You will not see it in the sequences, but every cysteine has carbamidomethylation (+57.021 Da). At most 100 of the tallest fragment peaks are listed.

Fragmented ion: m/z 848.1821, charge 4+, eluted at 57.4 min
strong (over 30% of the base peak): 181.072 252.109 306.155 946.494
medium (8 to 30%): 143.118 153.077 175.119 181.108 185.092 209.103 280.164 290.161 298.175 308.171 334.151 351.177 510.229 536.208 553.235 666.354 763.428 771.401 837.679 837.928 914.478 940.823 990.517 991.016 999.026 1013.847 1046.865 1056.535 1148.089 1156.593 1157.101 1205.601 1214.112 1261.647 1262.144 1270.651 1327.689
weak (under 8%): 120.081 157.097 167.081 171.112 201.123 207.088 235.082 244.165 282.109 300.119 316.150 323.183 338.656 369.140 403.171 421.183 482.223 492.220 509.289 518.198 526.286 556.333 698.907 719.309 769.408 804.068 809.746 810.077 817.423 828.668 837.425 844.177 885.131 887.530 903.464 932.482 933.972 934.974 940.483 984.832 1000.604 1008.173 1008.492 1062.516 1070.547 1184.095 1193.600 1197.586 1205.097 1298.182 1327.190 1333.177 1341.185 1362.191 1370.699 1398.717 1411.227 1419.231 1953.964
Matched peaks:
175.119 → y1
556.333 → y9++
698.907 → y11++
763.428 → y12++
509.289 → y12+++
999.026 → y16++
666.354 → y16+++
1056.535 → y17++
1156.593 → y19++
771.401 → y19+++
1214.112 → y20++
809.746 → y20+++
1270.651 → y21++
1327.190 → y22++
885.131 → y22+++
1370.699 → y23++
1419.231 → y24++
946.494 → y24+++
984.832 → y25+++
1013.847 → y26+++
1046.865 → y27+++
1070.547 → y28+++
181.072 → b1
252.109 → b2
351.177 → b3
553.235 → b5
769.408 → y6-NH3
933.972 → y15-NH3++
990.517 → y16-NH3++
1148.089 → y19-NH3++
1205.097 → y20-H2O++
1205.601 → y20-NH3++
1261.647 → y21-H2O++
1262.144 → y21-NH3++
1362.191 → y23-NH3++
719.309 → b7-H2O
153.077 → a1
323.183 → a3
143.118 → internal AV-CO
157.097 → internal PS-CO
167.081 → internal PS-H2O
171.112 → internal AV
185.092 → internal PS
201.123 → internal SI
280.164 → internal PSI-H2O
282.109 → internal SDP-H2O
298.175 → internal PSI
300.119 → internal SDP
316.150 → internal LDS
526.286 → internal PSILD
810.077 → y20+++ isotope
991.016 → y16-NH3++ isotope
1157.101 → y19++ isotope
1327.689 → y22++ isotope
Leading candidate: [Carbamyl]-HAVSDPSILDSLDLNEDEREVLINNINRR [high]
Formula: C141H233N45O52
Monoisotopic mass: 3388.6971 Da
Precursor mass error: +0.6 ppm
Explained intensity: 64%
Protein's organism: Homo sapiens
Measured neutral mass: 3388.699 Da
Residues the ladder does not order: S11-L12, L14-D17, R19-E20, V21-R28

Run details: Sampled organism(s): Homo sapiens. Sample conditions: clinical group: histologically normal; time: fetal; material: testis; extract: basic reversed-phase peptide fractionation; method: basic reversed-phase fractionation, LTQ Orbitrap Elite; fraction: 03. The enzyme used for digestion was trypsin. The method of fragmentation was HCD.